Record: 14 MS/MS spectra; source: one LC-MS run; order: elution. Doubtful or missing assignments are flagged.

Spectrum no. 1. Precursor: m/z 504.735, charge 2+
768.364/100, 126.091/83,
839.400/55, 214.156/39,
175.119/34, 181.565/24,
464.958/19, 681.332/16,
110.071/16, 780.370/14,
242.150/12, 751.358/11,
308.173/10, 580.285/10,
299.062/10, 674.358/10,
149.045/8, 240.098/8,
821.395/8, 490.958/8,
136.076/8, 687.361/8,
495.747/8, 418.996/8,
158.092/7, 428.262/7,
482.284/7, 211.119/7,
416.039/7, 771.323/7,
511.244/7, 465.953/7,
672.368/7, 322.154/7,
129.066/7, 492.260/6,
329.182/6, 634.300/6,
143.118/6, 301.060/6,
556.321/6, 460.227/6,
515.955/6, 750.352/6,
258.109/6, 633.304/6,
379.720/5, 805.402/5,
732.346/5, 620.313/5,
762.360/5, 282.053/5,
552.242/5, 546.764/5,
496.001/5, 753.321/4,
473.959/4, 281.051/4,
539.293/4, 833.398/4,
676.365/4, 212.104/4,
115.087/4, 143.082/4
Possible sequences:
1) EQMQK(+42.01)M(+15.99)R | 0.80
Precursor neutral mass: 1007.455 Da
What each peak is: Imm-K(ac)-NH3 (126.091); Imm-K(ac) (143.118); y(1)-NH3 (158.092); y(1) (175.119); b(2)-H2O (240.098); b(2) (258.109); y(2) (322.154); y(3)-CH4SO (428.262); y(3) (492.260); y(4)-CH4SO (556.321); y(4) (620.313); y(5)-CH4SO (687.361); y(5) (751.358)

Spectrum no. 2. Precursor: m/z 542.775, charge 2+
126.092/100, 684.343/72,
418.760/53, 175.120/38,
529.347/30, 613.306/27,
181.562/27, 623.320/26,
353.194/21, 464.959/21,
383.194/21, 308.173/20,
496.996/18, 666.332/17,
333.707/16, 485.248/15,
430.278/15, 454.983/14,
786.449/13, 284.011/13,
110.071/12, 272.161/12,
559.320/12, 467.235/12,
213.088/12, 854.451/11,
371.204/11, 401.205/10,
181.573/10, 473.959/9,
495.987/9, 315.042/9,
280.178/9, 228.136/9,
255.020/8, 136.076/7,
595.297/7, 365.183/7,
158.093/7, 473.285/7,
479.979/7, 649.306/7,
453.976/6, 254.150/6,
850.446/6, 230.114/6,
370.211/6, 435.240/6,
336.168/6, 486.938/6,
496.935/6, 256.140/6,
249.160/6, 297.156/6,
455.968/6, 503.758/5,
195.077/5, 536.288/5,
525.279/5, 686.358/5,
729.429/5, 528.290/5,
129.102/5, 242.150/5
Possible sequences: none found
Precursor neutral mass: 1083.535 Da

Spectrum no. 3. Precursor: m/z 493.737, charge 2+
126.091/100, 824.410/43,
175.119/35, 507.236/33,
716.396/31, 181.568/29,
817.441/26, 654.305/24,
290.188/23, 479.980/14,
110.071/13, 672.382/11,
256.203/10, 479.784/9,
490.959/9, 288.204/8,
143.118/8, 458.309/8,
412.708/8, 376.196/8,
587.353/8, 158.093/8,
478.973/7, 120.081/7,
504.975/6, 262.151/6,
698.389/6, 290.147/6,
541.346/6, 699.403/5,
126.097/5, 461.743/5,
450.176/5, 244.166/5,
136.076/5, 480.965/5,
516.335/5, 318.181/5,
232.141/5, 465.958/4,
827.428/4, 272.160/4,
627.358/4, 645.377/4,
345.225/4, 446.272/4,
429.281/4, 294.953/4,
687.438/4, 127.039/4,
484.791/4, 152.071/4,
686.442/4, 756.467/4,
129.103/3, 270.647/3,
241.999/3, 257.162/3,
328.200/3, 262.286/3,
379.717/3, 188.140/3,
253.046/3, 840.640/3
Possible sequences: none found
Precursor neutral mass: 985.459 Da

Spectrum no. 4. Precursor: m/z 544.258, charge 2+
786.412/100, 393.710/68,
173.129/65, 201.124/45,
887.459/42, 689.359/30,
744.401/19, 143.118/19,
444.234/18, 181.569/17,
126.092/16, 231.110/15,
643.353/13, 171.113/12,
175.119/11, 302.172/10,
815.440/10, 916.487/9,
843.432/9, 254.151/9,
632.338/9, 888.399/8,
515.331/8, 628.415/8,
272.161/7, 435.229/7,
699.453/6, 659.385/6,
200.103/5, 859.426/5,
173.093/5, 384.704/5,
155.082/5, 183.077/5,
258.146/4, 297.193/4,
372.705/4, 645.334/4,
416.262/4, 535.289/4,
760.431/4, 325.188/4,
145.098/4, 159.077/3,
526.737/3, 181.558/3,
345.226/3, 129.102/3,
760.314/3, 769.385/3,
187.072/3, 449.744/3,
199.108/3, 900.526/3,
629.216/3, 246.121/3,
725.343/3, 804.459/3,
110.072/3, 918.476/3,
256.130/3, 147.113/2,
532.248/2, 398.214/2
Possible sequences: no confident match
Precursor neutral mass: 1086.501 Da

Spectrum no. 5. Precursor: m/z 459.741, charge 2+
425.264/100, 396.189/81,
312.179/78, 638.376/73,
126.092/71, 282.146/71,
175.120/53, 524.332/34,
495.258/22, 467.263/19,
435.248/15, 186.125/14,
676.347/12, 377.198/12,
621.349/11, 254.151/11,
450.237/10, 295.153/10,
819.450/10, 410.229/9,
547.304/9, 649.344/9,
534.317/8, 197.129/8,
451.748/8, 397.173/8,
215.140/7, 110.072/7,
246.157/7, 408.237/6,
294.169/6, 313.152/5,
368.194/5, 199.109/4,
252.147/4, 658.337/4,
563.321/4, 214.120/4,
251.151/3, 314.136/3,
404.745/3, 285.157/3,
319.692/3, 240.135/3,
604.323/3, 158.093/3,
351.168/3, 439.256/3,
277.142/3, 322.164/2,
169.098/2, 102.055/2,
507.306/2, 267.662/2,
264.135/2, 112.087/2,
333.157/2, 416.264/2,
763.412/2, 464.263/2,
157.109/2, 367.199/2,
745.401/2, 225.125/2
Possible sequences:
1) ELEK(+42.01)MAR | 0.90
Mods: acetylation on K4 | Chemical formula: C38H67N11O13S | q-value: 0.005 | Precursor neutral mass: 917.467 Da
What each peak is: a(1) (102.055); Imm-R-NH3 (112.087); Imm-K(ac)-NH3 (126.092); y(1)-H2O (157.109); y(1)-NH3 (158.093); y(1) (175.120); a(2) (215.140); b(2)-H2O (225.125); y(2) (246.157); y(3) (377.198); y(4) (547.304); y(5)-H2O (658.337); y(5) (676.347)

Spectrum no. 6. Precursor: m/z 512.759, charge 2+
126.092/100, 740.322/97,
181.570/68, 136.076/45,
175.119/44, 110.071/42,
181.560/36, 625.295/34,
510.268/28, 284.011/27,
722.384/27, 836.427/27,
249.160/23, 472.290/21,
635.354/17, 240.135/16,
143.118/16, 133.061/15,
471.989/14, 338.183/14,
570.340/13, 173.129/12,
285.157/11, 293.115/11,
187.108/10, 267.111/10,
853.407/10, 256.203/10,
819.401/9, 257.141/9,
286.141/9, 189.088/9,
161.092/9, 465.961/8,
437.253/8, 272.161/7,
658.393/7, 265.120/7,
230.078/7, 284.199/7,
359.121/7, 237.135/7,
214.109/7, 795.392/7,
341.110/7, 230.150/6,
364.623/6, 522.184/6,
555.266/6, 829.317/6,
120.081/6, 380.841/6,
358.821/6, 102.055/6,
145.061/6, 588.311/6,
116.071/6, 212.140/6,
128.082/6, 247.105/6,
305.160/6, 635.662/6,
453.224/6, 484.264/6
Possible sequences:
1) TSNSYSPLR | 0.90
Mods: none | Chemical formula: C43H69N13O16 | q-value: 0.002 | Organism: Saccharomyces cerevisiae | Precursor neutral mass: 1023.503 Da
What each peak is: Imm-Y (136.076); a(2) (161.092); y(1) (175.119); b(2) (189.088); y(8)-H2O^2 (453.224); y(4) (472.290); y(5) (635.354); y(6) (722.384); y(7)-NH3 (819.401); y(7) (836.427)
Apparently also in the isolation window: DGIDDATYR, charge 2, m/z 513.23; its peaks: b(3) (286.141); y(2) (338.183); y(4) (510.268); y(5) (625.295); y(6) (740.322); y(7) (853.407)

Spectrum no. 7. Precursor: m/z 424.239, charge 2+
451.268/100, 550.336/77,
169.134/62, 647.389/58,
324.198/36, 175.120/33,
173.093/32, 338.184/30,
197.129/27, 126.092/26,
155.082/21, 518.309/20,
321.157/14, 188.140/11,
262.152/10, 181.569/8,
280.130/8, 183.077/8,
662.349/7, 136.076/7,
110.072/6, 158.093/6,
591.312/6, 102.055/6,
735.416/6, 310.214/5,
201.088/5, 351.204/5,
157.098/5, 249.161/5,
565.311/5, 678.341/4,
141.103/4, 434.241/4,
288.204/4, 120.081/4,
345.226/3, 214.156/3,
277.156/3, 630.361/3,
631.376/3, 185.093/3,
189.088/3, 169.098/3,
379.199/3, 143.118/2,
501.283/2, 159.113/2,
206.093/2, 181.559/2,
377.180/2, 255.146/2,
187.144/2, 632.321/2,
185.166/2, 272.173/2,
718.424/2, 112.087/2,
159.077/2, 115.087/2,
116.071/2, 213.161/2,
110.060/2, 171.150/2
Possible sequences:
1) EAPVIYR | 0.98
Mods: none | Chemical formula: C39H62N10O11 | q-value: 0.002 | Organism: Saccharomyces cerevisiae | Precursor neutral mass: 846.463 Da
What each peak is: a(1) (102.055); Imm-R-NH3 (112.087); Imm-Y (136.076); internal AP-CO (141.103); y(1)-NH3 (158.093); internal AP (169.098); internal PV-CO (169.134); a(2) (173.093); y(1) (175.120); b(2)-H2O (183.077); internal VI-CO (185.166); internal PV (197.129); b(2) (201.088); internal VI (213.161); internal IY-CO (249.161); internal IY (277.156); b(3)-H2O (280.130); internal PVI (310.214); y(2)-NH3 (321.157); y(5)^2 (324.198); y(2) (338.184); y(6)-NH3^2 (351.204); b(4)-H2O (379.199); y(3)-NH3 (434.241); y(3) (451.268); y(4) (550.336); y(5)-NH3 (630.361); y(5) (647.389); y(6) (718.424)

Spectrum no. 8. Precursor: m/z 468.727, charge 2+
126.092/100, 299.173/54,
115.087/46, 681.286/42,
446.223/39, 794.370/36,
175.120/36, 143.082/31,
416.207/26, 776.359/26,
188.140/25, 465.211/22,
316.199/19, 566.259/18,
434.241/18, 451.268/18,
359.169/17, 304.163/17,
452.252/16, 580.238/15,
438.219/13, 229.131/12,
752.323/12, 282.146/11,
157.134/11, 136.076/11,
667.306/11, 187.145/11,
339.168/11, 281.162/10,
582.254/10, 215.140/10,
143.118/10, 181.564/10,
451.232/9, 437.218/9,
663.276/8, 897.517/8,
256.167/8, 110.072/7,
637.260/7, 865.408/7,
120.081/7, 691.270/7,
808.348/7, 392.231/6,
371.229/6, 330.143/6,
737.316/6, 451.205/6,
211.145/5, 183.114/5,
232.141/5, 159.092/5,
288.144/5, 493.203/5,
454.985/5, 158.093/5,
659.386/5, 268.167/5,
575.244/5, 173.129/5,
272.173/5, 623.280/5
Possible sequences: unknown
Precursor neutral mass: 935.439 Da

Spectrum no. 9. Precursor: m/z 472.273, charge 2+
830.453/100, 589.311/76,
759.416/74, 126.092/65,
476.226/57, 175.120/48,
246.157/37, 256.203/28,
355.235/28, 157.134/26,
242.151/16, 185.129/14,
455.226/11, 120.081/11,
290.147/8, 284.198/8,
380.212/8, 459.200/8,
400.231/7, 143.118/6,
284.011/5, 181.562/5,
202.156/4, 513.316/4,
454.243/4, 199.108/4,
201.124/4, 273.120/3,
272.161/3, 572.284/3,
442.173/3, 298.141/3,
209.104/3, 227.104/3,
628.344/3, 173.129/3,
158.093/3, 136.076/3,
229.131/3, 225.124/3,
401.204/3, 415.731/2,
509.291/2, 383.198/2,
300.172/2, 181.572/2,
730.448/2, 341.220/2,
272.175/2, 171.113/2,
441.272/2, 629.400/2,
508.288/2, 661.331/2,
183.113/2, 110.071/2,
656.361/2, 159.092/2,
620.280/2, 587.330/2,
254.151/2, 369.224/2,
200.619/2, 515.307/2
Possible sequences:
1) IAK(+42.01)IWDR | 0.98
Mods: acetylation on K3 | Chemical formula: C44H70N12O11 | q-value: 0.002 | Organism: Saccharomyces cerevisiae | Precursor neutral mass: 942.531 Da
What each peak is: Imm-K(ac)-NH3 (126.092); Imm-K(ac) (143.118); a(2) (157.134); y(1)-NH3 (158.093); Imm-W (159.092); y(1) (175.120); b(2) (185.129); internal AK(+42.01) (242.151); internal K(+42.01)I-CO (256.203); internal IW-CO (272.175); y(2)-NH3 (273.120); internal K(+42.01)I (284.198); y(2) (290.147); internal IW (300.172); b(3) (355.235); y(5)^2 (380.212); y(6)^2 (415.731); y(3)-NH3 (459.200); y(3) (476.226); y(4)-NH3 (572.284); y(4) (589.311); y(5) (759.416); y(6) (830.453)

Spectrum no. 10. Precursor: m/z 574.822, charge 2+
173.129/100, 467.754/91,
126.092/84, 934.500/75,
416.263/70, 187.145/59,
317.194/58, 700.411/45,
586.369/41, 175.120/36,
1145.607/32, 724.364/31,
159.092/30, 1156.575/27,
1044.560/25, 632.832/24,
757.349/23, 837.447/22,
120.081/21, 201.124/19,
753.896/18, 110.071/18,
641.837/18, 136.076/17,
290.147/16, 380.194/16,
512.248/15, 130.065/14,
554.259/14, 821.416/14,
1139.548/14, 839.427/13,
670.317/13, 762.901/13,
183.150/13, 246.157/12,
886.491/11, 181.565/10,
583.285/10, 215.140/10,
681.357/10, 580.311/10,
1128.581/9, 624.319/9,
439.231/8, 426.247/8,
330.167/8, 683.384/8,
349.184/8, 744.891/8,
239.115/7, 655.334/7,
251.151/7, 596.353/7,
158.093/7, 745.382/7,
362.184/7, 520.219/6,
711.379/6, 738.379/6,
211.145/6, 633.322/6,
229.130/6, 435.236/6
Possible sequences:
1) TLPLK(+42.01)DYTR | 0.95
Mods: acetylation on K5 | Chemical formula: C52H85N13O16 | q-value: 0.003 | Organism: Saccharomyces cerevisiae | Precursor neutral mass: 1147.629 Da
What each peak is: Imm-K(ac)-NH3 (126.092); Imm-Y (136.076); y(1)-NH3 (158.093); y(1) (175.120); a(2) (187.145); b(2) (215.140); y(3) (439.231); y(7)^2 (467.754); y(4) (554.259); y(5) (724.364); y(6) (837.447); y(7) (934.500)

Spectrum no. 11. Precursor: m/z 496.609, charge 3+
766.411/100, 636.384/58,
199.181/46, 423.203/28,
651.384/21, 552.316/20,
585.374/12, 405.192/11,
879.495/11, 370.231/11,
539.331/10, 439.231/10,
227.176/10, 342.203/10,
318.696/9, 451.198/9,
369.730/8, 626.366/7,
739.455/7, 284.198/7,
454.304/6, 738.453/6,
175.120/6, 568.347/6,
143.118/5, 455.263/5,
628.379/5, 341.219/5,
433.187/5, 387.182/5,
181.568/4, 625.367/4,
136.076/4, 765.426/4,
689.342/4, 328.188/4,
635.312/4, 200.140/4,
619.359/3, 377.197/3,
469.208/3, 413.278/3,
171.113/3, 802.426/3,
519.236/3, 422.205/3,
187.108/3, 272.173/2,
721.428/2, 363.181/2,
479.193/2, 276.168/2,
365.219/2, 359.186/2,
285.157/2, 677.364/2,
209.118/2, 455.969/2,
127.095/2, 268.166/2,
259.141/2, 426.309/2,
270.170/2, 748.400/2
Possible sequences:
1) ITVRHQGGGHRNR | 0.20
2) EVVK(+42.01)ELLSSSAQR | 0.10
Different peptides fit this precursor.
Precursor neutral mass: 1486.805 Da
What each peak is for the leading candidate: y(1) (175.120); y(7)^2 (377.197)
Apparently also in the isolation window: LIDVLYTR, charge 2, m/z 496.79; its peaks: b(2) (227.176); y(2) (276.168); b(3) (342.203); y(3) (439.231); y(4) (552.316); y(5) (651.384); y(6) (766.411); y(7) (879.495)

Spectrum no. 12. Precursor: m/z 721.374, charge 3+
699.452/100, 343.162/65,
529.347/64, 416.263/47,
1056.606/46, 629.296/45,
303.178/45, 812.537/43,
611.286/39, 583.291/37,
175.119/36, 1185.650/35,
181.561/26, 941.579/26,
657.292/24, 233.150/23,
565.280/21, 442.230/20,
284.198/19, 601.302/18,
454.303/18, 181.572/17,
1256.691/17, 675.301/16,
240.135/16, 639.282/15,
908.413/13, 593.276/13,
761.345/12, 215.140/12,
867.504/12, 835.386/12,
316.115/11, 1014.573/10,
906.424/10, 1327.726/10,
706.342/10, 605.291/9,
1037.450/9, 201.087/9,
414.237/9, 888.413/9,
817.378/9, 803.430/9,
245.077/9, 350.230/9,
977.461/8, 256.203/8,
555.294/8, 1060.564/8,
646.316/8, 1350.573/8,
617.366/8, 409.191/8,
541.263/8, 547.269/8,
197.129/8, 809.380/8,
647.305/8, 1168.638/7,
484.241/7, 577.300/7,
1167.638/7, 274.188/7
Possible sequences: not identified
Precursor neutral mass: 2161.100 Da

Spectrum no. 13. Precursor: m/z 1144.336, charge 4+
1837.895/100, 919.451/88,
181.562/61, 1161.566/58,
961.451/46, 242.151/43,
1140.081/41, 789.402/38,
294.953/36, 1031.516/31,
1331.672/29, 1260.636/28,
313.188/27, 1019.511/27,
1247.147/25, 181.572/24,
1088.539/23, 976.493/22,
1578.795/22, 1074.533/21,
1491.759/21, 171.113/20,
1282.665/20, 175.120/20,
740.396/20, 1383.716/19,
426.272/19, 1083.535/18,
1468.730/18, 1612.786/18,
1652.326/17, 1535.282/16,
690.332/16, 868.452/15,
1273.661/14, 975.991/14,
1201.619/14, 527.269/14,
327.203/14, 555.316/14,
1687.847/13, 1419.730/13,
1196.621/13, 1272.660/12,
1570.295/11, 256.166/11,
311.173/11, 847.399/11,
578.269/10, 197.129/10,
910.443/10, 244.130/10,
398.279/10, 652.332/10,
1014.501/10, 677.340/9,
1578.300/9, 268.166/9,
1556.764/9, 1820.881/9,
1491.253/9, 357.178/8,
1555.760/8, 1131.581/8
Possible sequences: unassigned
Precursor neutral mass: 4573.315 Da

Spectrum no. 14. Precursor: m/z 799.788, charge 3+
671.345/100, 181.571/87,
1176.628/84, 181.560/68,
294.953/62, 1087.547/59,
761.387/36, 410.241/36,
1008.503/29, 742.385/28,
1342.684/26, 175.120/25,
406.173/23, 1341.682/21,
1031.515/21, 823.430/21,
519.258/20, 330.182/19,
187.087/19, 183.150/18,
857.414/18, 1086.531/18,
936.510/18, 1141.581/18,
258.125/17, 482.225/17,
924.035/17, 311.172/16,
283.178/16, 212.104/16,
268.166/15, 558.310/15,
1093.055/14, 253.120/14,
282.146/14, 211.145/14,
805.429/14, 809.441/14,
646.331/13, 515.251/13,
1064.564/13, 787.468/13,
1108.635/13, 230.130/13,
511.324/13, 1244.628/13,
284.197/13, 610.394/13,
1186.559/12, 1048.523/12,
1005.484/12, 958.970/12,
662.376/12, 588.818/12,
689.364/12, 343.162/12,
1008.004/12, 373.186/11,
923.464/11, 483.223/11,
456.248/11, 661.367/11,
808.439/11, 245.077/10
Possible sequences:
1) LQK(+42.01)VVVNGDLIPYEGDLIITR | 0.75
Precursor neutral mass: 2396.342 Da
What each peak is: y(1) (175.120); b(4) (511.324); y(10)^2 (588.818); b(5) (610.394); y(7) (787.468); b(10) (1108.635); y(10) (1176.628)

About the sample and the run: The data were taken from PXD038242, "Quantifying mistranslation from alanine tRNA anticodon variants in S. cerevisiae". Sample source (organism): Saccharomyces cerevisiae. Sample details: material: cells; medium: medium lacking leucine and uracil. Protease for the digest: trypsin. Spectra were acquired by HCD fragmentation; the instrument was Orbitrap Eclipse.